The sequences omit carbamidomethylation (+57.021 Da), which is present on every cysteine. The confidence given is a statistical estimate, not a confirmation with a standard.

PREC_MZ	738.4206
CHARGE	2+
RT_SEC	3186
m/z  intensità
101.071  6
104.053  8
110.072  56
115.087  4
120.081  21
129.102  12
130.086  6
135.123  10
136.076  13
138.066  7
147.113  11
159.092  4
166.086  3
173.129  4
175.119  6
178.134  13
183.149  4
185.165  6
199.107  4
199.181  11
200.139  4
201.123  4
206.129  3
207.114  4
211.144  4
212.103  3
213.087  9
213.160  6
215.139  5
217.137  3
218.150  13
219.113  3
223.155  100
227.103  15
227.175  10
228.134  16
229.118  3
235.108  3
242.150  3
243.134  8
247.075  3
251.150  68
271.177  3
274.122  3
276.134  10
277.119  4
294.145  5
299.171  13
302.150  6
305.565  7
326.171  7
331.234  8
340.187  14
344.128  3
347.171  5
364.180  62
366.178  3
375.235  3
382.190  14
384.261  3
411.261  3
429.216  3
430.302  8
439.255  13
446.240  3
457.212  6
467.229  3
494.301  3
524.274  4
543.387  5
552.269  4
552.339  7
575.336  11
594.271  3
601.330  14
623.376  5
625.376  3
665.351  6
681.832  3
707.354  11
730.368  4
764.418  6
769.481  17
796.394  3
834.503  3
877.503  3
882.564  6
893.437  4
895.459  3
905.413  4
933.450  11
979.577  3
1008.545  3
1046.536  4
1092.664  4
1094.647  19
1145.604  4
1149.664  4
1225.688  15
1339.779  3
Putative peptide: HIMPDIPEIVLAK (0.99)
Mods: none | Monoisotopic mass: 1474.8218 Da | Mass error: +3.3 ppm | Share of listed intensity explained: 66% | Bonds covered: 9 of 12 | Protein's organism: Mus musculus | Measured neutral mass: 1474.827 Da | Order not fixed by the main ion series: H1-I2, P4-D5, P7-E8
Assignments: y1 = 147.113, y2 = 218.150, y3 = 331.234, y4 = 430.302, y5 = 543.387, y7 = 769.481, y8 = 882.564, y10 = 1094.647, y11 = 1225.688, b2 = 251.150, b3 = 382.190, b5 = 594.271, b6 = 707.354, b8 = 933.450, b8(2+) = 467.229, b9 = 1046.536, b10 = 1145.604, y1-H2O = 129.102, y1-NH3 = 130.086, y2-H2O = 200.139, y2-NH3 = 201.123, y9-H2O = 979.577, b3-H2O = 364.180, a2 = 223.155, int. IP-CO = 183.149, int. IV-CO = 185.165, int. PE-CO = 199.107, int. IP = 211.144, int. PD = 213.087, int. IV = 213.160, int. EI-CO = 215.139, int. PE = 227.103, int. DI = 229.118, int. EI = 243.134, int. PDI = 326.171, int. IPE = 340.187, int. MPD = 344.128, int. PEIV = 439.255, int. IMPD = 457.212, int. PDIPE = 552.269, int. PEIVL = 552.339, int. PEIVLA = 623.376, int. PDIPEI = 665.351, imm. M = 104.053, imm. H = 110.072

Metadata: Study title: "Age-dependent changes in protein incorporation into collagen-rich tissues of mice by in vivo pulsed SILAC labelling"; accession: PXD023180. The specimen is from Mus musculus. Recorded for this sample: treatment: pulsed SILAC heavy lysine diet. Digestion: trypsin. Fragmentation | HCD.